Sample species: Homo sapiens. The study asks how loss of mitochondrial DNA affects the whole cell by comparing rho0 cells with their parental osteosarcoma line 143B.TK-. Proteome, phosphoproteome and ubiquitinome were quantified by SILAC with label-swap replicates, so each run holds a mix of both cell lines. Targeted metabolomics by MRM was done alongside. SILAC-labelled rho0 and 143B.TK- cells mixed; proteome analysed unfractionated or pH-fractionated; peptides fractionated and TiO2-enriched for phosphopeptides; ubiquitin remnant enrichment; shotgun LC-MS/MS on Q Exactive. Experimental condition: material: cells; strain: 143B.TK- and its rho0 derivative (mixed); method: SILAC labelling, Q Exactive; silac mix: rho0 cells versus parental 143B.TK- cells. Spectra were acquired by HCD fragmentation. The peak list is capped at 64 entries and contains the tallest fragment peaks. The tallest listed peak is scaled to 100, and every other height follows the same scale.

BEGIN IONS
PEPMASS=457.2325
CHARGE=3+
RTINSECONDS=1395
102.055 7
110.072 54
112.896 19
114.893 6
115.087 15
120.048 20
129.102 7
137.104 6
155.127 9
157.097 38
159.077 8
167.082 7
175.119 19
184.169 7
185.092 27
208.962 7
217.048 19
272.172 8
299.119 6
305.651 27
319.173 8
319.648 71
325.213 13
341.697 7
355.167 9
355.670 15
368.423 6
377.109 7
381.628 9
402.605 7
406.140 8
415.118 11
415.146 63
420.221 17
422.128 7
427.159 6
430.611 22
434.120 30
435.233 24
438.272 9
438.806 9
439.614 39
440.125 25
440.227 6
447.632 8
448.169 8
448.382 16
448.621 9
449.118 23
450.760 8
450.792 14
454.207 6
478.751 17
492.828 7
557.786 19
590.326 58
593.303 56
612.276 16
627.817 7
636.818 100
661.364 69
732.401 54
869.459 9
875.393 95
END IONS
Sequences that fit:
#1 PSASASHAAGITGSR | 0.99
Mods: none | Formula: C55H92N20O21 | Theoretical neutral mass: 1368.6746 Da | Precursor error: +0.8 ppm | Share of listed intensity explained: 50% | Source protein: Ubiquitin carboxyl-terminal hydrolase 19 (USP19, O94966) | Species: Homo sapiens | Stretches of unproven order: S4-A5, G10-I11, G13-S14
Annotation:
ion	m/z
y14^2	636.82
b7^2	319.65
y7	661.36
y6	590.33
y13^2	593.30
y8	732.40
imm. H	110.07
a2	157.10
b2	185.09
y9^2	435.23
y12^2	557.79
y1	175.12
y4	420.22
y10^2	478.75
b8^2	355.17
y9	869.46
y3	319.17
int. SA	159.08
b2-H2O	167.08
y14-H2O^2	627.82